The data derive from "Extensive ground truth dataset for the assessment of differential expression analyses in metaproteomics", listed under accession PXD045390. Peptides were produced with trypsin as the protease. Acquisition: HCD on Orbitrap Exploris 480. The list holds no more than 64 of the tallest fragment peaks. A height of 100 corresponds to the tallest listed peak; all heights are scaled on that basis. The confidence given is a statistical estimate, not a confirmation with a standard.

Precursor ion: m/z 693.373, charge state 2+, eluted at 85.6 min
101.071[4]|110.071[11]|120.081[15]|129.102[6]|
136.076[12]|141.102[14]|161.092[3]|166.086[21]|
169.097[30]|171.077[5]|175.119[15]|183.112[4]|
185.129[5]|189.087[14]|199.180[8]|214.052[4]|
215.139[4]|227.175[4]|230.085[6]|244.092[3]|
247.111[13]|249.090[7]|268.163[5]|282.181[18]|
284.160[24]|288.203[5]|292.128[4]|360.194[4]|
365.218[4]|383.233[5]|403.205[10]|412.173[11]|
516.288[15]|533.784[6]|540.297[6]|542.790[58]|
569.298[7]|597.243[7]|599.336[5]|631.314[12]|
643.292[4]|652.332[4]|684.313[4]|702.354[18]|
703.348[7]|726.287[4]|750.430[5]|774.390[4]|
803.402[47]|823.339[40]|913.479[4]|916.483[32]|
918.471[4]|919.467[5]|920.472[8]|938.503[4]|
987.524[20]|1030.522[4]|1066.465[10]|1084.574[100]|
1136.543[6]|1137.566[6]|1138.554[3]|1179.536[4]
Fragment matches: [(175.119, "y1"), (403.205, "y4"), (516.288, "y5"), (631.314, "y6"), (702.354, "y7"), (803.402, "y8"), (916.483, "y9"), (987.524, "y10"), (1084.574, "y11"), (542.790, "y11 2+"), (599.336, "y12 2+"), (189.087, "b2"), (533.784, "y11-H2O 2+"), (171.077, "b2-H2O"), (284.160, "b3-H2O"), (161.092, "a2"), (141.102, "int PA-CO"), (169.097, "int PA"), (185.129, "int AL"), (215.139, "int LT"), (282.181, "int IPA")]
ID: TSIPALTADIGGNR
Assignment confidence: 99%
Alternatives: n/a
PTMs: none
Elemental formula: C58H100N18O21
Calculated monoisotopic mass: 1384.7310 Da
Backbone bonds with an ion: 10 of 13
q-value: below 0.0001
Looks chimeric with: VM[+15.9949]LVSTHNLGSVPEFC[+57.0215]DR, 3+, precursor 693.00. Ions: b2 247.111, b3 360.194, y4 597.243, y5 726.287, y6 823.339, y9 1066.465